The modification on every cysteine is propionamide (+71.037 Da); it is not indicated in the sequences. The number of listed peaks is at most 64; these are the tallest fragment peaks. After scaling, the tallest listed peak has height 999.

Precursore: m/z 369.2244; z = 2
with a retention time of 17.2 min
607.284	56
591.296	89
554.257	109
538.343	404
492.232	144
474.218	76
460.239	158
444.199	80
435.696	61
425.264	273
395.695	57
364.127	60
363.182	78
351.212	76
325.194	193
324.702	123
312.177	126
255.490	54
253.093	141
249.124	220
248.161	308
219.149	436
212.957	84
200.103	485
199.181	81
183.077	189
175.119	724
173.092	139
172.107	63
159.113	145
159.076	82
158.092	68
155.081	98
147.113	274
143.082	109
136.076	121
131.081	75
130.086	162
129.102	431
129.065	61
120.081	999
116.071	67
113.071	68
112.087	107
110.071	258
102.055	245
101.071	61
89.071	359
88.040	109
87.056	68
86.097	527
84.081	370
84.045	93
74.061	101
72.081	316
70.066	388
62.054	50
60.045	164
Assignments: 175.119 = y1 +R, 425.264 = y3 +HL, 538.343 = y4 +L, 129.065 = b2 +AG, 200.103 = b3 +A, 158.092 = y1-NH3, 325.194 = y6-NH3++, 101.071 = a2, 172.107 = a3, 86.097 = imm(L/I), 110.071 = imm(H), 112.087 = imm(R-NH3)
Candidate peptides:
1) AGALHLR (confidence 0.75)
Observed mass: 736.434 Da

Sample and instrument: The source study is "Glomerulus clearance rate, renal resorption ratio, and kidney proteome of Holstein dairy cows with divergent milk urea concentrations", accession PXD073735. In terms of species, the sample is from Bos taurus. Sample details: strain: German Holstein; material: kidney cortex and medulla; medium: total mixed ration, 15% crude protein. Digestion of the proteins employed trypsin. Instrument used: Q Exactive HF.